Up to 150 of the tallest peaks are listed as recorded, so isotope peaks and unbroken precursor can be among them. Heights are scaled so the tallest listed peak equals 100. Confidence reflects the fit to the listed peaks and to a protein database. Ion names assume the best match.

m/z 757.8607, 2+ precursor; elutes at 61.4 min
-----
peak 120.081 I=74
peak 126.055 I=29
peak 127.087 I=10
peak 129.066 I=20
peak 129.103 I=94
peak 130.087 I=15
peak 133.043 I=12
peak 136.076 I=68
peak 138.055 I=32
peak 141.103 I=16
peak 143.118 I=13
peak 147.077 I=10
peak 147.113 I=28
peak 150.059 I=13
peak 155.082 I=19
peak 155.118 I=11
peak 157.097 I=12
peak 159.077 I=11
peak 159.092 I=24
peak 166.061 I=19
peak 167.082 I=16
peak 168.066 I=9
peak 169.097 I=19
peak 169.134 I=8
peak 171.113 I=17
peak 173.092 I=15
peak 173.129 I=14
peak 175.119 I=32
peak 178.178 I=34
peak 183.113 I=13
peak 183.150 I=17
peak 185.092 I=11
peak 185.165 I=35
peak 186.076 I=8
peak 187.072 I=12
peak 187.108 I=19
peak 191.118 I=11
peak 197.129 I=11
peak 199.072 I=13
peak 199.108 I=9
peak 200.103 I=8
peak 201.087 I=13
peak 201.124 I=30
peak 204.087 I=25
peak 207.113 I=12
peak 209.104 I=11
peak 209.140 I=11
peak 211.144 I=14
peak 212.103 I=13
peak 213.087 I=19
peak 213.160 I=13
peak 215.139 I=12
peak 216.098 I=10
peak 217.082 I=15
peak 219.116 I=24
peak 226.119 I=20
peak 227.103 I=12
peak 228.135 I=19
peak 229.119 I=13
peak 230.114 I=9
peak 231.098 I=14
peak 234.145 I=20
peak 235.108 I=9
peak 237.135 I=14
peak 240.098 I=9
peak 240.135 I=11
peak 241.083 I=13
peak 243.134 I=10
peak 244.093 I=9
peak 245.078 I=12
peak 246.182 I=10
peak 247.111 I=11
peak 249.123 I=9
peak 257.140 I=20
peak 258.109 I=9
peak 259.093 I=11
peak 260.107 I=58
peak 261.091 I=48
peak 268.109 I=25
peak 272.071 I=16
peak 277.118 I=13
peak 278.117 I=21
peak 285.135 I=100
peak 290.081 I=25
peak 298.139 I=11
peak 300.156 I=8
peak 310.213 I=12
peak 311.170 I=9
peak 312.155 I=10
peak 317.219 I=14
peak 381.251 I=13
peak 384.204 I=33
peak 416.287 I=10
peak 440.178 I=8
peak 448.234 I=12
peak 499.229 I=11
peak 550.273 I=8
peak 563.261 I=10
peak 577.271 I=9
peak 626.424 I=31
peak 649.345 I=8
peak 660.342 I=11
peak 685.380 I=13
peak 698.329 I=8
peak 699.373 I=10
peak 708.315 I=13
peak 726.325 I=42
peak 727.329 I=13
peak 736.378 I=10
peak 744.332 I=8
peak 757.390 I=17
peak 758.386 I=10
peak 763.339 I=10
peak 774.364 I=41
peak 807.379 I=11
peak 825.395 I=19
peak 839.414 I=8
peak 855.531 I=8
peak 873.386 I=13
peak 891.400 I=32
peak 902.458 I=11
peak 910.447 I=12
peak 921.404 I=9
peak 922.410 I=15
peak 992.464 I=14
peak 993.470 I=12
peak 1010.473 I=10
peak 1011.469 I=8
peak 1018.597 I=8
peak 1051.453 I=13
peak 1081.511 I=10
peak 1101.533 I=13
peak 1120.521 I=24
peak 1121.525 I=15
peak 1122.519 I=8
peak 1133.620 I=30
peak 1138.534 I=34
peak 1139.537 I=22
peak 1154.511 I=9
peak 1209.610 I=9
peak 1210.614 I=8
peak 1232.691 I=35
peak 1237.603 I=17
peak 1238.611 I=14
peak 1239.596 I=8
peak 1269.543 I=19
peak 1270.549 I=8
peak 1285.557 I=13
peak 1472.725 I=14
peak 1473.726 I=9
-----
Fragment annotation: 133.043: immonium C(cam), 150.059: y1, 260.107: y2-H2O, 261.091: y2-NH3, 272.071: b2-H2O, 278.117: y2, 290.081: b2, 698.329: a6, 708.315: b6-H2O, 726.325: b6, 727.329: b6 isotope, 807.379: b7-H2O, 825.395: b7, 992.464: b9-H2O, 993.470: b9-H2O isotope, 1010.473: b9, 1011.469: b9 isotope, 1081.511: b10, 1120.521: b11-H2O, 1121.525: b11-H2O isotope, 1122.519: b11-H2O 2nd isotope, 1138.534: b11, 1139.537: b11 isotope, 1209.610: a12, 1210.614: a12 isotope, 1237.603: b12, 1238.611: b12 isotope
Hits:
  EC[+57.0215]ISVHVGQAGVQM (probable)
Molecular formula: C62H103N19O21S2
Calculated monoisotopic mass: 1513.7017 Da
Explained intensity: 19%
Order not fixed by the main ion series: E1-C2, I3-H6, G8-Q9

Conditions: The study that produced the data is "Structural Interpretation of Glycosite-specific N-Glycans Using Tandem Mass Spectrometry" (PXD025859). The study develops StrucGP, an algorithm for interpreting site-specific N-glycan structures on intact glycopeptides from tandem mass spectra. Intact glycopeptides from mouse brain, Drosophila cells and a mixture of four standard glycoproteins were analysed, using different combinations of desalting and enrichment columns and exoglycosidase digestions (sialidase, fucosidase, hexosaminidase, galactosidase) to validate the structure assignments. The sample: organism: Mus musculus; material: brain; treatment: sialidase. Proteolysis: trypsin. The peptide ions were fragmented by HCD; the mass spectrometer was Orbitrap Fusion Lumos.